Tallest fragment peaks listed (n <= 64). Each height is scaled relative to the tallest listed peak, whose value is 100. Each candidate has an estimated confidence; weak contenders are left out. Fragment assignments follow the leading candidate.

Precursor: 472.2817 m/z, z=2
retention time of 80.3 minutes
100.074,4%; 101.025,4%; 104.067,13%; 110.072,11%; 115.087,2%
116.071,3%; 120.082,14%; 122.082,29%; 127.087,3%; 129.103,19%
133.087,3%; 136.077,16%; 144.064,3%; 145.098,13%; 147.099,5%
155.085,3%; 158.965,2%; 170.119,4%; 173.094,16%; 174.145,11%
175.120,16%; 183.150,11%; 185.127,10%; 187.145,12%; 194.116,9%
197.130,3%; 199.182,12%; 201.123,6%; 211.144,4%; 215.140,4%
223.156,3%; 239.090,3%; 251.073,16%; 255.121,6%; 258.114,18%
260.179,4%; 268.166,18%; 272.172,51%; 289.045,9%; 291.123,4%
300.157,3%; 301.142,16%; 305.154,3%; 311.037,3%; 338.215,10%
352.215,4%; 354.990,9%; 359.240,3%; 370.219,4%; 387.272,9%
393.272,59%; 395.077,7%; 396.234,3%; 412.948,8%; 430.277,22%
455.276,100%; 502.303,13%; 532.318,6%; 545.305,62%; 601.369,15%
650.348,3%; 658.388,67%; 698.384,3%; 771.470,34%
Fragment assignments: y1 +R (175.120) | y3 +LA (359.240) | y4 +A (430.277) | y5 +D (545.305) | y6 +I (658.388) | y7 +I (771.470) | b2 +AT (173.094) | b3-H2O (268.166) | a2 (145.098) | internal IDA (300.157)
Hits:
  ATIIDALAR [0.99]
PTMs: none
Calculated monoisotopic mass: 942.5498 Da
Precursor error: -1.0 ppm
Matched intensity: 29%
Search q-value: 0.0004
Precursor neutral mass: 942.549 Da
Order not shown by the fragments: A1-T2, L7-A8

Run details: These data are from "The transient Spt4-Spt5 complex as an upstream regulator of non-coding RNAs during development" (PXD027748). Species: Paramecium tetraurelia. Recorded for this sample: material: whole-cell extract; time: beginning of sexual cycle (meiosis); medium: WGP medium, then starved; extract: anti-FLAG immunoprecipitate. Peptides were generated by digestion with trypsin. Analysis was carried out on Q Exactive.